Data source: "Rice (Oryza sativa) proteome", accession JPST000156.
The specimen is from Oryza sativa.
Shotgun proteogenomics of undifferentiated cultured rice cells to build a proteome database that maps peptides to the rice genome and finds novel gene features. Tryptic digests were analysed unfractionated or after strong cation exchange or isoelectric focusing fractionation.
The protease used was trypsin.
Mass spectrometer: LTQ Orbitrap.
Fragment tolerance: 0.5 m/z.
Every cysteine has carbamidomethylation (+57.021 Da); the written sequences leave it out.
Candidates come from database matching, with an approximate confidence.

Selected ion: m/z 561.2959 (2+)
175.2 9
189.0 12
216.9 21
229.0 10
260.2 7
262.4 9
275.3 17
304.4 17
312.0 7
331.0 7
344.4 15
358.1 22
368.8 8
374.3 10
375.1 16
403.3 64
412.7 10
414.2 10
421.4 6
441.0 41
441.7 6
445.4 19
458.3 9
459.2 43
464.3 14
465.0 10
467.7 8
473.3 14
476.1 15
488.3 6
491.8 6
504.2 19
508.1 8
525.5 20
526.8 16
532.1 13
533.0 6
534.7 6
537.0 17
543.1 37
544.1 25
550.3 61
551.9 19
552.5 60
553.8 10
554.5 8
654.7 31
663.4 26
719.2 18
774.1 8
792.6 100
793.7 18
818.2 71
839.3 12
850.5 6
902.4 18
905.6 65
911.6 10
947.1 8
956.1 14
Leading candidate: DTIELFVER, 0.99
Elemental formula: C50H80N12O17
Calculated monoisotopic mass: 1120.5764 Da
Mass error: +0.7 ppm
Explained intensity: 43%
Precursor neutral mass: 1120.577 Da
Peak assignments: 175.2 y1; 304.4 y2; 403.3 y3; 550.3 y4; 663.4 y5; 792.6 y6; 905.6 y7; 216.9 b2; 459.2 b4; 312.0 b3-H2O; 554.5 b5-H2O; 189.0 a2; 552.5 prec-H2O++; 793.7 y6 M+1